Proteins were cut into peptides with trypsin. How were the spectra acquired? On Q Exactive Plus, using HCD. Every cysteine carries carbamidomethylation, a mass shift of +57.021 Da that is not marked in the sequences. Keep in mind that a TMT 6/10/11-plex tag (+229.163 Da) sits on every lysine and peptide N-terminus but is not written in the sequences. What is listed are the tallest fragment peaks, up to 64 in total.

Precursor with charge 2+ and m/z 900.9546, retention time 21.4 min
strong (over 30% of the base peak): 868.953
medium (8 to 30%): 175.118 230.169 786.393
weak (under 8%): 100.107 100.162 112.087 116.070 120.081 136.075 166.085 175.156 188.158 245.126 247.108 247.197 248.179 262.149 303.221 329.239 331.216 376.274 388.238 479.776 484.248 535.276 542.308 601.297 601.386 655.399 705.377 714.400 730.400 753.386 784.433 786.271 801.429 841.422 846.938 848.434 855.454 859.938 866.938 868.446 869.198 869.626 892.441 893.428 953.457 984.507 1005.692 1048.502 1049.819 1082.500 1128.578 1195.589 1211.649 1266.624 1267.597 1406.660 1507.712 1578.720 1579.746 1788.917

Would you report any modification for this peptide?
Yes, the peptide has oxidation on M3.

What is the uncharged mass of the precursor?
1799.895 Da = 2 × (m/z − 1.00728).

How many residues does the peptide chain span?
14 amino acid residues.

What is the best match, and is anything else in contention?
1. TGM(ox)AIEAEINTYSR [confident, 99%]

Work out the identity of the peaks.
mz,ion
112.087,immonium R-NH3
136.075,immonium Y
175.118,y1
230.169,intact tag
245.126,y2-NH3
262.149,y2
303.221,a1
331.216,b1
388.238,b2
535.276,b3
542.308,b4-CH4SO
655.399,b5-CH4SO
753.386,y6
784.433,b6-CH4SO
848.434,b6
868.953,precursor-CH4SO++
892.441,precursor-NH3++
953.457,y8
1082.500,y9
1195.589,y10
1211.649,b10-CH4SO
1266.624,y11

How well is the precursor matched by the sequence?
Computed m/z 900.9536, giving +1.1 ppm error.

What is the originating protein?
Aspartyl/glutamyl-tRNA(Asn/Gln) amidotransferase subunit B (gatB, A0A5P6NAG8), residues 72 to 85.